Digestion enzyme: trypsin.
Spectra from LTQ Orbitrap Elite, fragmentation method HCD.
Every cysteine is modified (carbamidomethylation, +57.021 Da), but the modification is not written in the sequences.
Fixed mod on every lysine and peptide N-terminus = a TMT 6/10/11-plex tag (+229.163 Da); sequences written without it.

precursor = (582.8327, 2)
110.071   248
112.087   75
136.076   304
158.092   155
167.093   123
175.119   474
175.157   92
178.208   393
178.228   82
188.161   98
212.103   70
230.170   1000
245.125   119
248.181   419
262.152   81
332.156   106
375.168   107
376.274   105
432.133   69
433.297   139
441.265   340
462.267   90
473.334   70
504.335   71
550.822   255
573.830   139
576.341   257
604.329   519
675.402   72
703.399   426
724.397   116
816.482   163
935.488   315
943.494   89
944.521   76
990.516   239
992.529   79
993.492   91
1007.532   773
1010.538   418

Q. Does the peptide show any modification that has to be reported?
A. Nope.

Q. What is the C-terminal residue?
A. Residue: arginine (R).

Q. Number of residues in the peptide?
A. The peptide is 8 residues long.

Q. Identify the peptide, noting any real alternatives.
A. PNYVLSSR
Reliability: almost certain, 99%

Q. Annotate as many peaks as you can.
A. 175.119 is y1, 262.152 is y2, 462.267 is y4, 724.397 is y6, 441.265 is b2, 604.329 is b3, 703.399 is b4, 816.482 is b5, 158.092 is y1-NH3, 245.125 is y2-NH3, 332.156 is y3-NH3, 675.402 is a4, 573.830 is precursor-H2O++, 112.087 is immonium R-NH3, 136.076 is immonium Y, 230.170 is tag ion

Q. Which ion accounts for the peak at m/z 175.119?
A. m/z 175.119 is identified as y1, representing the last residue (R), charge 1+.

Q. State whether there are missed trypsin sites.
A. The peptide contains none.

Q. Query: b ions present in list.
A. b2, b3, b4 and b5.